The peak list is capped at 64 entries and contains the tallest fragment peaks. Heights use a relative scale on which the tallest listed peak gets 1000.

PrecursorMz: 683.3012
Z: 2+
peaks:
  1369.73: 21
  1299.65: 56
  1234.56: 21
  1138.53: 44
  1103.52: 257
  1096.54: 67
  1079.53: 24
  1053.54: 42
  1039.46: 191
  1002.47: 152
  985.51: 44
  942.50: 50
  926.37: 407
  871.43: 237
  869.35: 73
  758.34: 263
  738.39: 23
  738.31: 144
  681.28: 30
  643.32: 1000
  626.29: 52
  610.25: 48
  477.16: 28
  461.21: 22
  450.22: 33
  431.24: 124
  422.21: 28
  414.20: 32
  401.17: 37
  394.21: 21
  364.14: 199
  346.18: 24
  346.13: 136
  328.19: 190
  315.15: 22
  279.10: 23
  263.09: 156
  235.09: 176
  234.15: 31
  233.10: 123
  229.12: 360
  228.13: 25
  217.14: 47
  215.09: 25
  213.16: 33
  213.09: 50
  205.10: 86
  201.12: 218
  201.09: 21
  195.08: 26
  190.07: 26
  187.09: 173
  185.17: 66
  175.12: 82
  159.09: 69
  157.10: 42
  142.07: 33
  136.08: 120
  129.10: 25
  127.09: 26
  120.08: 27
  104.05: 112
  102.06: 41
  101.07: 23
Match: MMTMLDPDNAAR 99%
Chemical formula: C54H92N16O19S3
Calculated mass: 1364.5887 Da
Precursor error: -0.6 ppm
Share of listed intensity explained: 61%
Bonds covered: 8 of 11
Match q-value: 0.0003
Neutral mass: 1364.588 Da
Order not fixed by the main ion series: P7-D8, N9-A11
Peak annotations:
175.12  y1
431.24  y4
643.32  y6
758.34  y7
871.43  y8
1002.47  y9
1103.52  y10
1234.56  y11
263.09  b2
364.14  b3
626.29  y6-NH3
346.13  b3-H2O
477.16  b4-H2O
235.09  a2
201.12  int(LD-CO)
205.10  int(MT-CO)
213.09  int(DP)
215.09  int(MT-H2O)
229.12  int(LD)
233.10  int(MT)
346.18  int(TML)
461.21  int(TMLD)
104.05  Imm-M

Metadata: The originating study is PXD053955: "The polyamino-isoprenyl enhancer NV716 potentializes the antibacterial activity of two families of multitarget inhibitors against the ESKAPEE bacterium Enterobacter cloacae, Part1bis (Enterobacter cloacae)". This sample is of Enterobacter cloacae origin. Conditions of this sample: strain: ATCC 23355; material: cell lysate; extract: streptavidin enrichment of click-labelled proteins. Proteolytic enzyme: trypsin. MS used: Q Exactive Plus. Fragment peaks have been charge-reduced to 1+ wherever their charge could be determined.